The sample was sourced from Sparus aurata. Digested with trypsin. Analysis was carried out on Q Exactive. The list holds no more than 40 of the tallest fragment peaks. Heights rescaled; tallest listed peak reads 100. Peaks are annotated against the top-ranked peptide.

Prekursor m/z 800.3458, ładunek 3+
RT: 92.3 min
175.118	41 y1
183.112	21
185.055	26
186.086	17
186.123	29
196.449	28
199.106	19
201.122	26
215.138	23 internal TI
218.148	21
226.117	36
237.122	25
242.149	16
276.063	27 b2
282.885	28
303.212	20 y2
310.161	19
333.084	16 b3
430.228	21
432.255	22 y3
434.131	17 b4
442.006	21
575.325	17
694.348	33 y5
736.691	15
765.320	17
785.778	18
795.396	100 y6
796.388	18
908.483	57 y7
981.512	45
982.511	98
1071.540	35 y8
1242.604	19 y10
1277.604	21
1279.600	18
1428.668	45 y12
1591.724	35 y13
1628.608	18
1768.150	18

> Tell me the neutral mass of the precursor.
2398.016 Da, found by subtracting 1.00728 from the m/z and multiplying the difference by 3.

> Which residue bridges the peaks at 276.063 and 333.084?
Gap: 57.021 | Match: glycine (G) | Residue mass: 57.021

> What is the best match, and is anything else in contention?
* C[+57.0215]DGTC[+57.0215]TIYGEGNYITFDEKR, near certain

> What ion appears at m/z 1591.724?
The ion y13 accounts for m/z 1591.724: the last 13 residues (YGEGNYITFDEKR), charge 1+.

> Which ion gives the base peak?
That peak, m/z 795.396, is y6: the last 6 residues (TFDEKR), charge 1+.

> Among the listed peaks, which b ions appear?
b2, b3 and b4.